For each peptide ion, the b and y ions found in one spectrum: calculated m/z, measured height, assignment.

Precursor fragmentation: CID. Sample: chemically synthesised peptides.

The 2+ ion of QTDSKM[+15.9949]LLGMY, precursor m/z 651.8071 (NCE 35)
182.081 : 0.004 y1
230.114 : 0.038 b2
313.122 : 0.170 y2
345.140 : 0.035 b3
354.155 : 0.009 b6++
370.143 : 0.339 y3
410.697 : 0.027 b7++
432.173 : 0.034 b4
436.224 : 0.013 y7++
467.239 : 0.029 b8++
479.740 : 0.019 y8++
483.227 : 0.182 y4
495.750 : 0.243 b9++
537.254 : 0.075 y9++
560.267 : 0.554 b5
561.270 : 1.000 b10++
587.778 : 0.050 y10++
596.311 : 0.066 y5
707.303 : 0.016 b6
743.347 : 0.057 y6
820.387 : 0.087 b7
871.442 : 0.064 y7
933.471 : 0.506 b8
958.474 : 0.082 y8
990.492 : 0.166 b9
1073.501 : 0.120 y9
1121.533 : 0.138 b10
1174.548 : 0.010 y10

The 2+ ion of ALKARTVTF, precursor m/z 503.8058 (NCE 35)
166.086 : 0.058 y1
185.128 : 0.056 b2
267.134 : 0.162 y2
270.684 : 0.002 b5++
313.223 : 0.022 b3
321.208 : 0.003 b6++
366.202 : 0.014 y3
370.742 : 0.053 b7++
384.261 : 0.057 b4
411.745 : 1.000 y7++
421.266 : 0.330 b8++
467.250 : 0.006 y4
468.287 : 0.101 y8++
540.362 : 0.038 b5
623.351 : 0.112 y5
641.409 : 0.031 b6
694.388 : 0.458 y6
740.478 : 0.282 b7
822.483 : 0.240 y7
841.525 : 0.055 b8
935.567 : 0.003 y8

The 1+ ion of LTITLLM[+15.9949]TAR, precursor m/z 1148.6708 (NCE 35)
347.204 : 0.210 y3
429.271 : 0.510 b4
494.239 : 0.360 y4
542.355 : 0.730 b5
607.323 : 0.686 y5
655.439 : 1.000 b6
720.407 : 0.860 y6
802.474 : 0.309 b7
903.522 : 0.551 b8
934.539 : 0.541 y8
974.559 : 0.285 b9
1035.587 : 0.092 y9

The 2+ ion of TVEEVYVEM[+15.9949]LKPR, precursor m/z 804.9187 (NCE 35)
272.172 : 0.301 y2
330.166 : 0.052 b3
395.218 : 0.015 y6++
400.267 : 0.174 y3
444.752 : 0.016 y7++
459.209 : 0.165 b4
513.351 : 0.127 y4
526.284 : 0.055 y8++
558.277 : 0.080 b5
575.818 : 0.079 y9++
640.339 : 0.167 y10++
660.386 : 0.194 y5
669.336 : 0.011 b11++
704.861 : 0.542 y11++
721.340 : 0.097 b6
754.395 : 0.055 y12++
789.429 : 0.418 y6
820.409 : 0.051 b7
888.497 : 0.397 y7
949.451 : 0.059 b8
1051.560 : 1.000 y8
1096.487 : 0.094 b9
1150.629 : 0.211 y9
1209.571 : 0.157 b10
1279.672 : 0.083 y10
1337.666 : 0.052 b11
1408.714 : 0.145 y11
1434.719 : 0.013 b12

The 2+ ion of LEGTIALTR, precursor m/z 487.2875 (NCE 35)
175.119 : 0.010 y1
243.134 : 0.309 b2
276.167 : 0.078 y2
287.190 : 0.003 y5++
300.155 : 0.040 b3
366.224 : 0.009 y7++
389.251 : 0.109 y3
401.203 : 0.101 b4
430.745 : 0.014 y8++
460.288 : 0.362 y4
514.287 : 0.082 b5
573.372 : 0.246 y5
585.324 : 0.035 b6
674.420 : 0.054 y6
698.408 : 0.031 b7
731.441 : 1.000 y7
799.456 : 0.006 b8
860.484 : 0.058 y8

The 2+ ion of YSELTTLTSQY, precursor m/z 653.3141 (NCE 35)
310.140 : 0.184 y2
380.145 : 0.124 b3
397.172 : 0.427 y3
493.229 : 0.632 b4
594.277 : 0.238 b5
611.304 : 0.515 y5
695.325 : 0.232 b6
712.351 : 0.624 y6
808.409 : 1.000 b7
813.399 : 0.349 y7
909.456 : 0.306 b8
926.483 : 0.054 y8
996.488 : 0.086 b9
1124.547 : 0.336 b10
1142.558 : 0.122 y10

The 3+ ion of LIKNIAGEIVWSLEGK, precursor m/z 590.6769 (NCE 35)
167.092 : 0.001 y3++
204.134 : 0.075 y2
227.175 : 0.030 b2
235.160 : 0.001 b4++
267.150 : 0.001 y5++
327.221 : 0.020 b6++
333.177 : 0.121 y3
355.270 : 0.014 b3
360.190 : 0.061 y6++
409.724 : 0.180 y7++
420.253 : 0.083 b8++
446.261 : 0.131 y4
466.266 : 0.096 y8++
469.313 : 0.055 b4
476.795 : 0.328 b9++
526.329 : 0.400 b10++
530.787 : 0.012 y9++
533.293 : 0.311 y5
559.298 : 0.048 y10++
582.397 : 0.073 b5
619.369 : 0.195 b11++
651.359 : 0.006 y12++
653.434 : 0.070 b6
662.885 : 0.166 b12++
708.380 : 0.010 y13++
710.456 : 0.083 b7
719.372 : 1.000 y6
719.427 : 1.000 b13++
772.428 : 0.217 y14++
783.948 : 0.336 b14++
812.459 : 0.053 b15++
818.441 : 0.454 y7
828.970 : 0.025 y15++
839.499 : 0.225 b8
931.525 : 0.062 y8
952.583 : 0.179 b9
1051.651 : 0.065 b10
1060.567 : 0.002 y9
1117.589 : 0.023 y10
1188.626 : 0.001 y11
1237.730 : 0.001 b11
1324.762 : 0.003 b12
1437.846 : 0.001 b13

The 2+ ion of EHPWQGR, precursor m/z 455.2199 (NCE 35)
175.119 : 0.118 y1
232.140 : 0.044 y2
267.109 : 0.354 b2
273.643 : 0.029 y4++
322.169 : 0.099 y5++
339.653 : 0.078 b5++
360.199 : 0.124 y3
364.162 : 0.023 b3
368.164 : 0.056 b6++
390.699 : 0.075 y6++
546.278 : 0.061 y4
550.241 : 0.020 b4
643.331 : 1.000 y5
678.299 : 0.042 b5
735.321 : 0.082 b6
780.390 : 0.040 y6

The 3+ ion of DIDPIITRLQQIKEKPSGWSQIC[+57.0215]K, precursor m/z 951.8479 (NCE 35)
274.647 : 0.002 y4++
307.143 : 0.057 y2
318.163 : 0.001 y5++
344.145 : 0.024 b3
411.202 : 0.004 y6++
420.228 : 0.035 y3
441.198 : 0.019 b4
462.761 : 0.006 b8++
483.229 : 0.007 y8++
548.286 : 0.015 y4
554.282 : 0.029 b5
583.332 : 0.008 b10++
595.803 : 0.043 y10++
635.318 : 0.064 y5
647.362 : 0.072 b11++
660.324 : 0.020 y11++
667.366 : 0.039 b6
703.904 : 0.027 b12++
767.951 : 0.014 b13++
768.414 : 0.048 b7
780.914 : 0.049 y13++
821.397 : 0.028 y6
832.473 : 0.487 b14++
844.943 : 0.017 y14++
878.419 : 0.081 y7
896.520 : 0.584 b15++
924.515 : 0.078 b8
945.046 : 0.002 b16++
965.451 : 0.050 y8
965.514 : 0.050 y16++
988.562 : 0.037 b17++
1037.599 : 0.064 b9
1062.504 : 1.000 y9
1094.089 : 0.060 y18++
1110.113 : 0.089 b19++
1150.631 : 0.103 y19++
1153.629 : 0.033 b20++
1165.658 : 0.061 b10
1190.599 : 0.143 y10
1207.173 : 0.048 y20++
1217.658 : 0.125 b21++
1274.200 : 0.282 b22++
1293.716 : 0.064 b11
1313.213 : 0.123 y22++
1319.641 : 0.143 y11
1354.215 : 0.011 b23++
1406.800 : 0.118 b12
1447.736 : 0.046 y12
1534.895 : 0.041 b13
1560.820 : 0.006 y13
1663.938 : 0.012 b14
1688.879 : 0.002 y14
1792.033 : 0.005 b15

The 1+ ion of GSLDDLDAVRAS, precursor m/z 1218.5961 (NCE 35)
373.172 : 0.003 b4
432.257 : 0.012 y4
488.199 : 0.019 b5
503.294 : 0.805 y5
601.283 : 0.024 b6
618.321 : 0.034 y6
716.310 : 0.007 b7
731.405 : 0.844 y7
787.347 : 0.018 b8
846.432 : 1.000 y8
886.415 : 0.054 b9
961.458 : 0.056 y9
1042.516 : 0.378 b10
1074.543 : 0.065 y10
1113.553 : 0.699 b11
1161.575 : 0.020 y11

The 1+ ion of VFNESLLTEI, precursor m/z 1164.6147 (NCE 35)
361.187 : 0.005 b3
362.192 : 0.005 y3
475.276 : 0.006 y4
490.230 : 0.020 b4
577.262 : 0.013 b5
588.360 : 0.012 y5
675.392 : 0.047 y6
690.346 : 0.149 b6
803.430 : 0.419 b7
804.435 : 0.033 y7
904.477 : 0.364 b8
918.478 : 0.019 y8
1033.520 : 1.000 b9
1065.546 : 0.007 y9